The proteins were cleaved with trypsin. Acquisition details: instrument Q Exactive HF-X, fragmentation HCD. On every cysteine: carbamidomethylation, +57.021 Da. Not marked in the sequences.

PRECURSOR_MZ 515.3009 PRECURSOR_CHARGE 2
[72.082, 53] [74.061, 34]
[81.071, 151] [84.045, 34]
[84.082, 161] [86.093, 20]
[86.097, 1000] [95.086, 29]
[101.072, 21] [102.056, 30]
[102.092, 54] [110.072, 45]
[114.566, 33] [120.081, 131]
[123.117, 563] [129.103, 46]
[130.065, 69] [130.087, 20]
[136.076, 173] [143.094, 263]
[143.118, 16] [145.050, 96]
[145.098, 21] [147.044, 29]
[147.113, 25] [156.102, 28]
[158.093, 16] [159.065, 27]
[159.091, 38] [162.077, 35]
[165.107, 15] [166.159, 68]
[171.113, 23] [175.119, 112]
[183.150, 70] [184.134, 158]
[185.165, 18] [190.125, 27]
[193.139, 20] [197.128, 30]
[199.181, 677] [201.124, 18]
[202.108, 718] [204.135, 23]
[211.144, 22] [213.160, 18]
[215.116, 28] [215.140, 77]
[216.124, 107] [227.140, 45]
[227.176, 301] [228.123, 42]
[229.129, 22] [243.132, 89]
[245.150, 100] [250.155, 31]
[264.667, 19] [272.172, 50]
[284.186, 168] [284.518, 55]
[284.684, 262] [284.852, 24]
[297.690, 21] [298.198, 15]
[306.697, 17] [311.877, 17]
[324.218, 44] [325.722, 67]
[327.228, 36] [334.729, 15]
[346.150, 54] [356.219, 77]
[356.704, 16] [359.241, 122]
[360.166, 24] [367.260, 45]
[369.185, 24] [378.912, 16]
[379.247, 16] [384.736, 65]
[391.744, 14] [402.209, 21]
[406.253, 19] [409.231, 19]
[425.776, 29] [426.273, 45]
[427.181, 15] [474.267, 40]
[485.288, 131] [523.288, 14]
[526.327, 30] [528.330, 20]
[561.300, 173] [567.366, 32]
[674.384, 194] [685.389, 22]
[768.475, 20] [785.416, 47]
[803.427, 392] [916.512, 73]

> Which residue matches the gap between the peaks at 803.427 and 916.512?
Observed 113.085, residue mass 113.084, matched to leucine or isoleucine (L/I).

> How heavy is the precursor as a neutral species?
1028.587 Da, calculated as (m/z − 1.00728) × 2.

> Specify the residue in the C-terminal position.
Arginine [R].

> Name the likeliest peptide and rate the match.
ILELSDIAR (confidence 99%)

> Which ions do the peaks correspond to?
mz,ion
86.097,Imm-L/I
199.181,a2
803.427,y7
227.176,b2
674.384,y6
561.300,y5
359.241,y3
175.119,y1
356.219,b3
916.512,y8
785.416,y7-18
474.267,y4
84.045,Imm-E-18
102.056,Imm-E
229.129,y2-17
158.093,y1-17

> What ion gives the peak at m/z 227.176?
You are looking at b2 at m/z 227.176, which corresponds to the first 2 residues (IL), charge 1+.

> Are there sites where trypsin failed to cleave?
The peptide contains none.

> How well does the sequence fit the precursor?
By calculation the m/z is 515.3006, which means an error of +0.6 ppm.